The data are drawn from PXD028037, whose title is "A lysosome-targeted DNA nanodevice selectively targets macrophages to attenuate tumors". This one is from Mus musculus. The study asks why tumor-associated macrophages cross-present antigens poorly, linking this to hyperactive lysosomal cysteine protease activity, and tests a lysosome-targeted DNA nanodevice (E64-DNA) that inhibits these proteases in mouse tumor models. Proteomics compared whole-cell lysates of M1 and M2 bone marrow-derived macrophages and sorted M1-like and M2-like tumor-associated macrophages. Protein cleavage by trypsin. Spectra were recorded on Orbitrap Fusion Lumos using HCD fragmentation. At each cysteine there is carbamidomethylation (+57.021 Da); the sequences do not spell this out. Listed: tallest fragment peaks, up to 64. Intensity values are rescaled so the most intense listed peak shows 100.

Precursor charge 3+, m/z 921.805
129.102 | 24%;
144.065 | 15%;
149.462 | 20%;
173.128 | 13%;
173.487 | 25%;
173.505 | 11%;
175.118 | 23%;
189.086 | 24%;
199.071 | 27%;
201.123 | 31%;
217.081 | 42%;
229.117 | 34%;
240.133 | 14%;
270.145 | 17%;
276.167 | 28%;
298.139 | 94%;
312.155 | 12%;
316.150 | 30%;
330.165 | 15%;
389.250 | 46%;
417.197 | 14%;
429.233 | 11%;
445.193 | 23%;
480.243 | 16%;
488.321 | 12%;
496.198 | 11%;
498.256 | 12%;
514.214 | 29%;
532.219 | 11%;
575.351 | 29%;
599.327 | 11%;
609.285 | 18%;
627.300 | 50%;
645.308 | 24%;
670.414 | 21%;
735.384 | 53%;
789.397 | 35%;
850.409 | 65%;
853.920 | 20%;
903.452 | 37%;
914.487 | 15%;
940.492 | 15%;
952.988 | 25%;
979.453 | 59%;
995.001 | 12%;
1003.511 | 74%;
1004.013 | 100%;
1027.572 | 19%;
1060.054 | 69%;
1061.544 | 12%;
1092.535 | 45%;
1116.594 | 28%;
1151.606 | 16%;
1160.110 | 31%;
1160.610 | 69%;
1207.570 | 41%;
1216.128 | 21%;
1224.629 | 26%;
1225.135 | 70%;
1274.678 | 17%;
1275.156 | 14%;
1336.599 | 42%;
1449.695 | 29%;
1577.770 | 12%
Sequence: DTVESLITVVEKLEDLEDCSVLTR - near certain
Calculated monoisotopic mass: 2762.3896 Da
Matched intensity: 85%
Organism: Mus musculus
Observed mass: 2762.393 Da
Peaks accounted for:
175.118  y1 +R
276.167  y2 +T
389.250  y3 +L
488.321  y4 +V
575.351  y5 +S
735.384  y6 +C
850.409  y7 +D
979.453  y8 +E
1092.535  y9 +L
1207.570  y10 +D
1336.599  y11 +E
1449.695  y12 +L
1577.770  y13 +K
789.397  y13^2+
853.920  y14^2+ +E
903.452  y15^2+ +V
952.988  y16^2+ +V
1003.511  y17^2+ +T
1060.054  y18^2+ +I
1116.594  y19^2+ +L
1160.110  y20^2+ +S
1224.629  y21^2+ +E
217.081  b2 +DT
316.150  b3 +V
445.193  b4 +E
532.219  b5 +S
645.308  b6 +L
417.197  y7-NH3^2+
995.001  y17-NH3^2+
1151.606  y20-NH3^2+
1216.128  y21-NH3^2+
199.071  b2-H2O
298.139  b3-H2O
514.214  b5-H2O
627.300  b6-H2O
940.492  b9-H2O
189.086  a2
173.128  internal TV-CO
201.123  internal TV
229.117  internal VE
312.155  internal TVE-H2O
330.165  internal TVE
429.233  internal VESL
1004.013  y17^2+ iso1
1160.610  y20^2+ iso1
1225.135  y21^2+ iso1